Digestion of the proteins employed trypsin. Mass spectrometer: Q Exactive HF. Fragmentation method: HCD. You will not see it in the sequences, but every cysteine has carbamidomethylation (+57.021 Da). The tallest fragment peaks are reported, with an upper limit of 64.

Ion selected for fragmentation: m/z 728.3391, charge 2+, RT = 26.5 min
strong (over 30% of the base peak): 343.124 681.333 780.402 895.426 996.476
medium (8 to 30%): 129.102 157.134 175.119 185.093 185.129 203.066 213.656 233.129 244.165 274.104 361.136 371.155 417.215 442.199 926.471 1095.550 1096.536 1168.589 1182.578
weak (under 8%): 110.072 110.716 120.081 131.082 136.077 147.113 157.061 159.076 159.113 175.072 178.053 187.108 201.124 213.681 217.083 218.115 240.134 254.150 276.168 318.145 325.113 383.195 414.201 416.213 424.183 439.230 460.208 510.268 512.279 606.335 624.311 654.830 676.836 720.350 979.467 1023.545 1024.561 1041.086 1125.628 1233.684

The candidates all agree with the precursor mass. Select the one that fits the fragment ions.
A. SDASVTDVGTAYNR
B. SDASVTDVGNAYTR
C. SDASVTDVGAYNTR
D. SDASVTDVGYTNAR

SDASVTDVGNAYTR, choice B.

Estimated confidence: firm
Fragment ions:
| m/z | ion |
|---|---|
| 175.119 | y1 |
| 276.168 | y2 |
| 439.230 | y3 |
| 510.268 | y4 |
| 624.311 | y5 |
| 681.333 | y6 |
| 780.402 | y7 |
| 895.426 | y8 |
| 996.476 | y9 |
| 1095.550 | y10 |
| 1182.578 | y11 |
| 203.066 | b2 |
| 274.104 | b3 |
| 361.136 | b4 |
| 460.208 | b5 |
| 343.124 | b4-H2O |
| 442.199 | b5-H2O |
| 175.072 | a2 |
| 131.082 | internal AS-CO |
| 159.076 | internal AS |
| 159.113 | internal SV-CO |
| 187.108 | internal SV |
| 201.124 | internal VT |
| 217.083 | internal TD |
| 136.077 | imm Y |